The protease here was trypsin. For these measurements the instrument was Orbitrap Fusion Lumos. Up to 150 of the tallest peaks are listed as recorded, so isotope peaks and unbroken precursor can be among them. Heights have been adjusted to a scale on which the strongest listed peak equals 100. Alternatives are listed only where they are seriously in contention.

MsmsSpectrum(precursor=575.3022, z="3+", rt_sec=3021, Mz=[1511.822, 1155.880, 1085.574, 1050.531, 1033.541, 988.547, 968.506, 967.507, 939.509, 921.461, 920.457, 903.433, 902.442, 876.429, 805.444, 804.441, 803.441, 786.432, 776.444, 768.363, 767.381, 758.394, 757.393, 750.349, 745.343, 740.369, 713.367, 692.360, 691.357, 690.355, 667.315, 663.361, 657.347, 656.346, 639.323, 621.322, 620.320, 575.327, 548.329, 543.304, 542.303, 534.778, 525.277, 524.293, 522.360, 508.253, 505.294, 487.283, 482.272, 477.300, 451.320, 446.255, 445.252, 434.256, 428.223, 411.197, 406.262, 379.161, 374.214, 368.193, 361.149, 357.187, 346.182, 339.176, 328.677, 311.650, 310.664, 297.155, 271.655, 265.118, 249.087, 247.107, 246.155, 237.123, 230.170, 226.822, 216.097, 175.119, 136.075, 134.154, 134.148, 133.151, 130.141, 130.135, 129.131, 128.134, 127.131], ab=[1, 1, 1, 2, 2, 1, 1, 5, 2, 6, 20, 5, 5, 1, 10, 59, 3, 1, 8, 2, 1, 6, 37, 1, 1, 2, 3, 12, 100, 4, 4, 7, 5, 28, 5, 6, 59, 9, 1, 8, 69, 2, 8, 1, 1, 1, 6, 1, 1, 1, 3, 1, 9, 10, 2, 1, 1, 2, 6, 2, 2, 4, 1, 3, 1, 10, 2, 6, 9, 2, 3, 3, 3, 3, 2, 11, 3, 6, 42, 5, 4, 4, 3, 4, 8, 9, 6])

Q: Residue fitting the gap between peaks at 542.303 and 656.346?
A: The observed gap, 114.043, agrees with the residue mass of asparagine (N), 114.043.

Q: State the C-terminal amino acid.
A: That is arginine (R).

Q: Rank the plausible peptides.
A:
  (+304.21)-EADALYTNPAQAR: 0.99

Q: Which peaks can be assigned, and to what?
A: {"127.131": "reporter", "128.134": "reporter", "129.131": "reporter", "130.135": "reporter", "130.141": "reporter", "133.151": "reporter", "134.148": "reporter", "134.154": "reporter", "136.075": "immonium Y", "175.119": "y1", "216.097": "internal-TN", "237.123": "internal-YT-28", "246.155": "y2", "247.107": "internal-YT-18", "265.118": "internal-YT", "271.655": "y5^2", "297.155": "internal-PAQ", "328.677": "y6^2", "357.187": "y3-17", "361.149": "internal-YTN-18", "368.193": "internal-PAQA", "374.214": "y3", "379.161": "internal-YTN", "406.262": "a1", "411.197": "internal-NPAQ", "428.223": "y4-17", "434.256": "b1", "445.252": "y4", "446.255": "y4 M+1", "477.300": "a2", "487.283": "b2-18", "505.294": "b2", "525.277": "y5-17", "542.303": "y5", "543.304": "y5 M+1", "620.320": "b3", "621.322": "b3 M+1", "639.323": "y6-17", "656.346": "y6", "657.347": "y6 M+1", "663.361": "a4", "691.357": "b4", "692.360": "b4 M+1", "740.369": "y7-17", "757.393": "y7", "758.394": "y7 M+1", "776.444": "a5", "786.432": "b5-18", "804.441": "b5", "805.444": "b5 M+1", "902.442": "y8-18", "903.433": "y8-17", "920.457": "y8", "921.461": "y8 M+1", "939.509": "a6", "967.507": "b6", "968.506": "b6 M+1", "1033.541": "y9", "1050.531": "b7-18"}